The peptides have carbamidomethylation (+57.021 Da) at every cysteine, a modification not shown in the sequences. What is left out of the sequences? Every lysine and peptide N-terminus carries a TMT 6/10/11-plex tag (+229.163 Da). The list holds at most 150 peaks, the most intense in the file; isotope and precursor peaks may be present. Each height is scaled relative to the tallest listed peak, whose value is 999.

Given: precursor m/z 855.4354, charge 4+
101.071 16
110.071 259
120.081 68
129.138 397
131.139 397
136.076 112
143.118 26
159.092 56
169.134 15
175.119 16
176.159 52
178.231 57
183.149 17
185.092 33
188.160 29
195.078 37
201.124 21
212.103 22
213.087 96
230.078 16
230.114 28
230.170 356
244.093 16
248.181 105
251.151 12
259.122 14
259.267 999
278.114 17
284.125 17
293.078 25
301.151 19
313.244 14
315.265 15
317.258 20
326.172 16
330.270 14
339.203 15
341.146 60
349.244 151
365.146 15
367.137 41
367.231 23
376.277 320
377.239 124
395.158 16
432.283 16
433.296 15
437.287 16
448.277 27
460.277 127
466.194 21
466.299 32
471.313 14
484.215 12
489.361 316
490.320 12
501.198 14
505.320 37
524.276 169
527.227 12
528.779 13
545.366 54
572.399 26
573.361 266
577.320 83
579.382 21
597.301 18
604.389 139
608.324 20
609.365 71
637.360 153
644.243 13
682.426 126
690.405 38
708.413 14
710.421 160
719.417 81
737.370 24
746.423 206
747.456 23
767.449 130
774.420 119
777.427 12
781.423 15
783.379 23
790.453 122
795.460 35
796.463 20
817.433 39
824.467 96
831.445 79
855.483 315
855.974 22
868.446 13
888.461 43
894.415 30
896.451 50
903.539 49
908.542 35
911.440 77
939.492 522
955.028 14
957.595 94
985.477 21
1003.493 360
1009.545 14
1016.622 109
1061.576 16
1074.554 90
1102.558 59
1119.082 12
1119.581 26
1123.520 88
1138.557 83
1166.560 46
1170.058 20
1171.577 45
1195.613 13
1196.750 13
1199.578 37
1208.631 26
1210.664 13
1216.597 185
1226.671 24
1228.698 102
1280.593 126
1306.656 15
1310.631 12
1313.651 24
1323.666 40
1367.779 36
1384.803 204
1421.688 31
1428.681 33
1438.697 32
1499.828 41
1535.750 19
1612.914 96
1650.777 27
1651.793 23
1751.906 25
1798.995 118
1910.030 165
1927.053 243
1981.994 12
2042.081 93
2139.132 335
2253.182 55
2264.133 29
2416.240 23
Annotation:
y1 +K: 376.277
y2 +I: 489.361
y3 +D: 604.389
y4 +D: 719.417
y5 +A: 790.453
y6 +L: 903.539
y7 +I: 1016.622
y9 +PD: 1228.698
y10 +R: 1384.803
y11 +D: 1499.828
y12 +L: 1612.914
y13 +W: 1798.995
y14 +Q: 1927.053
y15 +D: 2042.081
y16 +P: 2139.132
y17 +N: 2253.182
y18 +Y: 2416.240
y18++: 1208.631
b1 +F: 377.239
b2 +M(ox): 524.276
b3 +L: 637.360
b4 +H: 774.420
b5 +G: 831.445
b6 +G: 888.461
b7 +D: 1003.493
b8 +Y: 1166.560
b9 +N: 1280.593
y10-NH3: 1367.779
y14-NH3: 1910.030
y14-H2O++: 955.028
b2-CH4SO: 460.277
b3-CH4SO: 573.361
b4-CH4SO: 710.421
b6-CH4SO: 824.467
b7-CH4SO: 939.492
b7-H2O: 985.477
b8-CH4SO: 1102.558
b9-CH4SO: 1216.597
b10-CH4SO: 1313.651
b11-CH4SO: 1428.681
a1: 349.244
a3: 609.365
a4: 746.423
a8: 1138.557
PD-CO internal: 185.092
NP internal: 212.103
PD internal: 213.087
GGD internal: 230.078
DQ internal: 244.093
LH internal: 251.151
YN internal: 278.114
PDI internal: 326.172
PDQ internal: 341.146
HGGD internal: 367.137
DRPD internal: 484.215
PDQW internal: 527.227
immonium Q: 101.071
immonium H: 110.071
immonium F: 120.081
immonium Y: 136.076
immonium W: 159.092
whole tag: 230.170
tag reporter: 129.138
tag reporter: 131.139
ID: FM(ox)LHGGDYNPDQWLDRPDILADDIK
How sure: secure, 99%
Elemental formula: C148[13C]8H234N36[15N]2O46S; Matched intensity: 67%; Bonds covered: 23 of 24; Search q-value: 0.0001; Order not fixed by the main ion series: P17-D18

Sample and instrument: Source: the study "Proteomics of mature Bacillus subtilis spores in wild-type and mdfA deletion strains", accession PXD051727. The sample was taken from Bacillus subtilis PY79. Conditions of this sample: strain: PY79; material: mature spores; extract: high pH reversed-phase peptide fraction; fraction: 4. Digestion of the proteins employed trypsin. The instrument in this experiment was Orbitrap Fusion.